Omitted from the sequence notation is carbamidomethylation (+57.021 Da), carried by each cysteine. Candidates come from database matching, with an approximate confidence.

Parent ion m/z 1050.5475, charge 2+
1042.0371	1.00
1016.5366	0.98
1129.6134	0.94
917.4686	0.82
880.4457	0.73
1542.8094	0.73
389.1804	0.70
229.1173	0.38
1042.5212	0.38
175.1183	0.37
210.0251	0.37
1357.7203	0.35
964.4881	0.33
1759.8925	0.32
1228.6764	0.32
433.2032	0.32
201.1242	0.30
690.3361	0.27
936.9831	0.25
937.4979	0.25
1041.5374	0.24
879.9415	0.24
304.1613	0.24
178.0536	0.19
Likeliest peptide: EVLSEGQEVIVQVEKEER (confidence 99%)
Chemical formula: C89H150N24O34
Calculated mass: 2099.0746 Da
Intensity explained: 68%
Organism: Pseudomonas aeruginosa
Observed mass: 2099.080 Da
Peak annotations: y1 = 175.1183, y2 = 304.1613, y3 = 433.2032, y5 = 690.3361, y7 = 917.4686, y8 = 1016.5366, y9 = 1129.6134, y10 = 1228.6764, y11 = 1357.7203, y13 = 1542.8094, y15^2 = 879.9415, b2 = 229.1173, a2 = 201.1242, p-H2O^2 = 1041.5374, p-NH3^2 = 1042.0371

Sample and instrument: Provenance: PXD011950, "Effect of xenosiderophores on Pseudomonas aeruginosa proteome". This sample is of Pseudomonas aeruginosa PAO1 origin. Sample conditions: strain: PAO1; material: cell lysate; medium: iron-starvation medium. Proteins were subjected to digestion with trypsin. Spectra were acquired on Q Exactive.